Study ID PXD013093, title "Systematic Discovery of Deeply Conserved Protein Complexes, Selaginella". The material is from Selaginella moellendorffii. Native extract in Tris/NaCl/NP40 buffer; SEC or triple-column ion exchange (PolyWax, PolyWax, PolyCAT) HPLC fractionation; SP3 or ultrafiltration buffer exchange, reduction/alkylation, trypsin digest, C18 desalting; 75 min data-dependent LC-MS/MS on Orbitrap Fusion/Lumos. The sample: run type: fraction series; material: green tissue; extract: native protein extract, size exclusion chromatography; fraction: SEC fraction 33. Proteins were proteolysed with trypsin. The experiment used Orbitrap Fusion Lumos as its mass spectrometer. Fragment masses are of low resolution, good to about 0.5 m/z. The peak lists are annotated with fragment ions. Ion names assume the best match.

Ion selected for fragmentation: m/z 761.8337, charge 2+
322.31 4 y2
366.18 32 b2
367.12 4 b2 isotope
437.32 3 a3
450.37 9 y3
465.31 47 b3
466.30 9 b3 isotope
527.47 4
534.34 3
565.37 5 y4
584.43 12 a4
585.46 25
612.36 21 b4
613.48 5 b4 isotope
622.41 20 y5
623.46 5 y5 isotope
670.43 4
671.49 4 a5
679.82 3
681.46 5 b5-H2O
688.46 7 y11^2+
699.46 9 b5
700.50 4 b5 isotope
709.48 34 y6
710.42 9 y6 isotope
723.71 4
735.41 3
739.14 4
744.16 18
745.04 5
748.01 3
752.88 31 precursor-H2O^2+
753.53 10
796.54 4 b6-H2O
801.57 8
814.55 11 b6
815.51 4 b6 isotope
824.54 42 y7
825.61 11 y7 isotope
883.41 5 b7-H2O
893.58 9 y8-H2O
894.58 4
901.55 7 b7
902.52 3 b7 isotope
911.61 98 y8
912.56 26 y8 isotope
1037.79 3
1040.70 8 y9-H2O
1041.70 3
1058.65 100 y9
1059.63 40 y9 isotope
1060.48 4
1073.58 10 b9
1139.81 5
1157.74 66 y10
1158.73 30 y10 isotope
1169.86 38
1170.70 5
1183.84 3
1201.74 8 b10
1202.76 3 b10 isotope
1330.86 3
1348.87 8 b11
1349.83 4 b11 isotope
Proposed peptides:
1) FW(diox)VFSDSGDQFR (prob. 0.90)
Theoretical neutral mass: 1521.6525 Da
Mass error: +0.3 ppm
Backbone bonds with an ion: 11 of 11
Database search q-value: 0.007
Neutral mass: 1521.653 Da
Order taken from the database: none